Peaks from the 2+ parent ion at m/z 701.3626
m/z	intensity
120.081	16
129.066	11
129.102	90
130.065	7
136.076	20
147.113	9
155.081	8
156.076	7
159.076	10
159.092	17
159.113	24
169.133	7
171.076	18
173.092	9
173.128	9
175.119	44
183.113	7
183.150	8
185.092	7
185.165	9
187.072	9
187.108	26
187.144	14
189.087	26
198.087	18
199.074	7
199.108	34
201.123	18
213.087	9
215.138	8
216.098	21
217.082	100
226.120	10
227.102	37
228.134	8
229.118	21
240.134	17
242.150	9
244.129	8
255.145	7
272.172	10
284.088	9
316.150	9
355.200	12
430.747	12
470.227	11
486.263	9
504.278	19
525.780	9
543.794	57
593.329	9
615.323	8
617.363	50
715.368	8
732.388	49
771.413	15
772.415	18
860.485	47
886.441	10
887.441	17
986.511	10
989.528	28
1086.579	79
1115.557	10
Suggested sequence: TDVPEKDLSLER
Match probability: 0.99
Alternative assignments: nothing close
Mods: none
Chemical formula: C59H100N16O23
Calculated mass: 1400.7147 Da
Precursor error: -2.9 ppm
Share of listed intensity explained: 57%
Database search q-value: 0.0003
Observed mass: 1400.711 Da
Cleavage: one end was not made by the enzyme
Marked peaks: 175.119 = y1, 504.278 = y4, 617.363 = y5, 732.388 = y6, 860.485 = y7, 430.747 = y7²⁺, 989.528 = y8, 1086.579 = y9, 543.794 = y9²⁺, 593.329 = y10²⁺, 217.082 = b2, 316.150 = b3, 486.263 = y4-H2O, 715.368 = y6-NH3, 199.074 = b2-H2O, 189.087 = a2, 173.128 = LS-CO internal, 183.113 = LS-H2O internal, 199.108 = PE-CO internal, 201.123 = LS internal, 227.102 = PE internal, 229.118 = DL internal, 244.129 = KD internal, 355.200 = PEK internal, 470.227 = PEKD internal

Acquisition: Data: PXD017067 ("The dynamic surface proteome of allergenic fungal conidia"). The protease used was trypsin. For these measurements the instrument was Q Exactive.